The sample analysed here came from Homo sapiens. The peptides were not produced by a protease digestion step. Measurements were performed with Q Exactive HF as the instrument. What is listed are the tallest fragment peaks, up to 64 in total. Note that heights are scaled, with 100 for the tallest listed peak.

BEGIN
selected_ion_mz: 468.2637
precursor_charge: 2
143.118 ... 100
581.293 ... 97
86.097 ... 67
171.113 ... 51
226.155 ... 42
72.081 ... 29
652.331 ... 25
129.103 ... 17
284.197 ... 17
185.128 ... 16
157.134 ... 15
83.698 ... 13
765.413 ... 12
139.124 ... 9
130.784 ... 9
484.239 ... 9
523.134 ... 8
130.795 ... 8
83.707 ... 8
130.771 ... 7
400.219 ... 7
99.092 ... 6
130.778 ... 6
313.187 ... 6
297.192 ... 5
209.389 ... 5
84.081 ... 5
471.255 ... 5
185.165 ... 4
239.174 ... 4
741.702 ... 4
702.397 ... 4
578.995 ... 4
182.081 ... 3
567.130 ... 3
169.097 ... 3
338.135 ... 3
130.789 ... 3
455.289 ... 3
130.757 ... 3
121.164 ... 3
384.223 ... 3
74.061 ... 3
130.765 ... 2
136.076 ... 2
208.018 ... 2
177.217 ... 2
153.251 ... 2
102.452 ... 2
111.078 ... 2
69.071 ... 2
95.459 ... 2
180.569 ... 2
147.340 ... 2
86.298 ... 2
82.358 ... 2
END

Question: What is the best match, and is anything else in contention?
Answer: AVIAPKSSY
Reliability: 99%
Lower-ranked matches: none

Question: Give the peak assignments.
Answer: 72.081 is imm(V) | 84.081 is imm(K-NH3) | 86.097 is imm(L/I) | 136.076 is imm(Y) | 143.118 is a2 | 157.134 is int IA-CO | 169.097 is int AP | 171.113 is b2 | 182.081 is y1 | 185.128 is int IA | 226.155 is int PK | 284.197 is b3 | 297.192 is int APK | 313.187 is int PKS | 338.135 is y3-H2O | 384.223 is int APKS | 400.219 is int PKSS | 484.239 is y4 | 581.293 is y5 | 652.331 is y6 | 765.413 is y7

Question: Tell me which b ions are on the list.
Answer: b2 and b3.

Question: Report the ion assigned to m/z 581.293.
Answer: mz=581.293; ion=y5; description=the last 5 residues (PKSSY), charge 1+

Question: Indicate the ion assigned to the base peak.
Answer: m/z 143.118, ion a2, the first 2 residues (AV), charge 1+, minus CO.